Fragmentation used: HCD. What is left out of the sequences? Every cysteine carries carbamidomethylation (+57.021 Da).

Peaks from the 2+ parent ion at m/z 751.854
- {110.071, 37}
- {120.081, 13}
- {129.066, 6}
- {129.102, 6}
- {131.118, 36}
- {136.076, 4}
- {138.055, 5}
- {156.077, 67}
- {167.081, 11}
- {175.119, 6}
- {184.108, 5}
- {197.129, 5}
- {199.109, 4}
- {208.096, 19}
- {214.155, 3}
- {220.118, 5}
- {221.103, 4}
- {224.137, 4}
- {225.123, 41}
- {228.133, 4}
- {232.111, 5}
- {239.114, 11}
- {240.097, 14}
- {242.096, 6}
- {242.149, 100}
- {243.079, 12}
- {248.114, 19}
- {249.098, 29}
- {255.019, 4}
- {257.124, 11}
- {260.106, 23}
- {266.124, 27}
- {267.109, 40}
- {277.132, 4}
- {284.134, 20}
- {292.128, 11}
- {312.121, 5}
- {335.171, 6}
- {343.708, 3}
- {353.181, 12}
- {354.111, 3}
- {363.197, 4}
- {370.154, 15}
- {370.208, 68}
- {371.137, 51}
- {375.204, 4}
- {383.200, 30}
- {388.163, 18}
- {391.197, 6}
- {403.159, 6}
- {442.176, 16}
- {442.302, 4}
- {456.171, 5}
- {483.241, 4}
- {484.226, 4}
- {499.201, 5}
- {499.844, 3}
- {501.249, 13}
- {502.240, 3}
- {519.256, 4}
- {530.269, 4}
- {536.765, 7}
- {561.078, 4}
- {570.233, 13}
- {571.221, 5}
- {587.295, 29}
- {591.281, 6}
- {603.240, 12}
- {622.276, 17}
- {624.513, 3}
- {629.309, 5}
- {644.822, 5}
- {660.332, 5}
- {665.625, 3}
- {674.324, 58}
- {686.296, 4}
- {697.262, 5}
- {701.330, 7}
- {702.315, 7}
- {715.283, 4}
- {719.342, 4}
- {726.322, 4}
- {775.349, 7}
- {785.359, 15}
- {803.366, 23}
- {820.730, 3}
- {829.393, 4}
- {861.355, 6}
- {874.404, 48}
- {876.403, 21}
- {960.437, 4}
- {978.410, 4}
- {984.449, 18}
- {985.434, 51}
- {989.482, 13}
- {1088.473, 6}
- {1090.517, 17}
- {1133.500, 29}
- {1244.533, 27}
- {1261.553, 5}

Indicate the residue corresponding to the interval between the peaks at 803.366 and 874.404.
The residue mass of alanine (A) is 71.037, which matches the gap of 71.038.

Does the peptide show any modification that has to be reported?
The answer is no.

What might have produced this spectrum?
LQQMQAESGFVQH
Chance of being right: 99%

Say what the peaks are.
110.07 = immonium H; 120.08 = immonium F; 156.08 = y1; 214.16 = a2; 224.14 = b2-H2O; 225.12 = b2-NH3; 228.13 = int. VQ; 232.11 = int. QM-CO; 242.15 = b2; 257.12 = int. QQ; 260.11 = int. QM; 266.12 = y2-H2O; 267.11 = y2-NH3; 284.13 = y2; 292.13 = int. SGF; 353.18 = b3-NH3; 370.21 = b3; 375.20 = int. FVQ; 383.20 = y3; 388.16 = int. QQM; 391.20 = int. SGFV; 483.24 = b4-H2O; 484.23 = b4-NH3; 501.25 = b4; 530.27 = y4; 587.30 = y5; 622.28 = y11-H2O(2+); 629.31 = b5; 674.32 = y6; 785.36 = y7-H2O; 803.37 = y7; 829.39 = b7; 874.40 = y8; 984.45 = y9-H2O; 985.43 = y9-NH3; 1133.50 = y10; 1244.53 = y11-NH3; 1261.55 = y11

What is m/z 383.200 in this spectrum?
m/z: 383.200 | Ion: y3 | Description: the last 3 residues (VQH), charge 1+